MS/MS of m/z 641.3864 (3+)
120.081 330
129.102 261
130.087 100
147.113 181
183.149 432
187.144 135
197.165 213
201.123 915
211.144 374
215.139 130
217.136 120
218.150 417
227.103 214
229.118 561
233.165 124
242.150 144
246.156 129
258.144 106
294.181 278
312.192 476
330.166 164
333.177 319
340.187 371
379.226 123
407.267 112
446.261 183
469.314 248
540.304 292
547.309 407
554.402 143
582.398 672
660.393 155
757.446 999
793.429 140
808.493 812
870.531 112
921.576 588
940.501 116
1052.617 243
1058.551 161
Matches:
  KGIAVLPEIMIPLTIDAK (99%)
PTMs: none
Formula: C89H156N20O24S
Error: +2.7 ppm
Share of listed intensity explained: 87%
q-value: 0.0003
Source protein: Pyruvate, phosphate dikinase (ppdK, Q73MK7)
Species: Treponema denticola
Measured neutral mass: 1921.137 Da
Assigned peaks:
757.446  y7
201.123  y2-NH3
808.493  b8
582.398  b6
921.576  b9
229.118  internal-ID
312.192  internal-PLT
183.149  internal-LP-CO
218.150  y2
547.309  y5
211.144  internal-LP
340.187  internal-LPE
333.177  y3
540.304  internal-PLTID
294.181  internal-PLT-H2O
129.102  y1-H2O
469.314  b5
1052.617  b10
227.103  internal-PE
446.261  y4
147.113  y1
330.166  internal-TID
660.393  y6
242.150  internal-GIA
554.402  a6
187.144  internal-LT-CO
215.139  internal-LT
379.226  y7(2+)
870.531  y8
130.087  y1-NH3

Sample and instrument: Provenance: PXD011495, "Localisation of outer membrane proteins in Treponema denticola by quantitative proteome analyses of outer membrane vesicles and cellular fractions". organism=Treponema denticola ATCC 35405. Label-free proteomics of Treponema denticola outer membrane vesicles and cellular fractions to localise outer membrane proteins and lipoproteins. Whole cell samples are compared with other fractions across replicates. Sample details: strain: ATCC 35405. Proteins were subjected to digestion with trypsin. Acquisition: HCD on Q Exactive.